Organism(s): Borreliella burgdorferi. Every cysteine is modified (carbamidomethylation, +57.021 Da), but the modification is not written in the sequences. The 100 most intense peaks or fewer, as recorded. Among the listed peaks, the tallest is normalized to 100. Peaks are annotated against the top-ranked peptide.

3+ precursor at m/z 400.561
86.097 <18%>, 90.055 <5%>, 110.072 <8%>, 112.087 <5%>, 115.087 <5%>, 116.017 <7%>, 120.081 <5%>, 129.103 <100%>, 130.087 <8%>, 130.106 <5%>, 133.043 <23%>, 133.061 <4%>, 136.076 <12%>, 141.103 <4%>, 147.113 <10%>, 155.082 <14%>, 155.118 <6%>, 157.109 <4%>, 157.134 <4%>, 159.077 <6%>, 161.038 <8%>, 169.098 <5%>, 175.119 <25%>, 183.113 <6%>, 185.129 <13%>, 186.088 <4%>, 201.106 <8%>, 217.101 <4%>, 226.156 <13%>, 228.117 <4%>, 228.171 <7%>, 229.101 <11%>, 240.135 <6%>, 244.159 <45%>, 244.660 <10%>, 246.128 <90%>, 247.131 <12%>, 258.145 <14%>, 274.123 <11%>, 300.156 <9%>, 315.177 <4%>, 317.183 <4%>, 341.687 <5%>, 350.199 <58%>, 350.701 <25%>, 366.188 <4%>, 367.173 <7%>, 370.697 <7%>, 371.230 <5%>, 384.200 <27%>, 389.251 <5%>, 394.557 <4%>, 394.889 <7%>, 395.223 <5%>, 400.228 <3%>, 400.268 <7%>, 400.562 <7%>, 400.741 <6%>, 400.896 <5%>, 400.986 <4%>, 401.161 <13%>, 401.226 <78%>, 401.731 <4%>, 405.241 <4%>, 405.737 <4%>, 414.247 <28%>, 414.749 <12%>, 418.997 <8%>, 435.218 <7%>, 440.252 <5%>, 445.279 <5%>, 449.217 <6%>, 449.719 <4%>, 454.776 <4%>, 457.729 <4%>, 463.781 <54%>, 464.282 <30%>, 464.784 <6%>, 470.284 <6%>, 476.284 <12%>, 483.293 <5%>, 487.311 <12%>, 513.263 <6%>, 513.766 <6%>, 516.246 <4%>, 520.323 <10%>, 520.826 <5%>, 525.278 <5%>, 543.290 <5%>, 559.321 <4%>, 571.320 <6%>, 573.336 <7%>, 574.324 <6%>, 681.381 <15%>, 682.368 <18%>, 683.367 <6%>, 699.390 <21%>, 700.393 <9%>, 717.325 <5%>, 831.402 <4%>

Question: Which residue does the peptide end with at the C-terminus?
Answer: Arginine, symbol R.

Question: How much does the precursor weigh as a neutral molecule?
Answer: M = (m/z − 1.00728) × 3 = 1198.661 Da.

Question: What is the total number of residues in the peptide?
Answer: Peptide length = 10 residues.

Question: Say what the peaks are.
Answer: 175.119 [y1], 487.311 [y4], 244.159 [y4++], 699.390 [y6], 350.199 [y6++], 414.247 [y7++], 463.781 [y8++], 520.323 [y9++], 274.123 [b2], 157.109 [y1-H2O], 470.284 [y4-NH3], 681.381 [y6-H2O], 682.368 [y6-NH3], 341.687 [y6-NH3++], 405.241 [y7-H2O++], 454.776 [y8-H2O++], 133.043 [a1], 246.128 [a2], 394.557 [precursor-H2O+++], 394.889 [precursor-NH3+++], 400.562 [precursor+++], 226.156 [int. KP], 228.171 [int. VK], 440.252 [int. VKPD], 525.278 [int. PDGVR], 86.097 [imm. L/I], 112.087 [imm. R-NH3], 244.660 [y4++ isotope], 247.131 [a2 isotope], 350.701 [y6++ isotope], 395.223 [precursor-NH3+++ isotope], 400.896 [precursor+++ isotope], 405.737 [y7-H2O++ isotope], 414.749 [y7++ isotope], 464.282 [y8++ isotope], 464.784 [y8++ 2nd isotope], 520.826 [y9++ isotope], 683.367 [y6-NH3 isotope], 700.393 [y6 isotope]

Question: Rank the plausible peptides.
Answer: CIVKPDGVRR
Match probability: 99%

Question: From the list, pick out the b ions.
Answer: b2.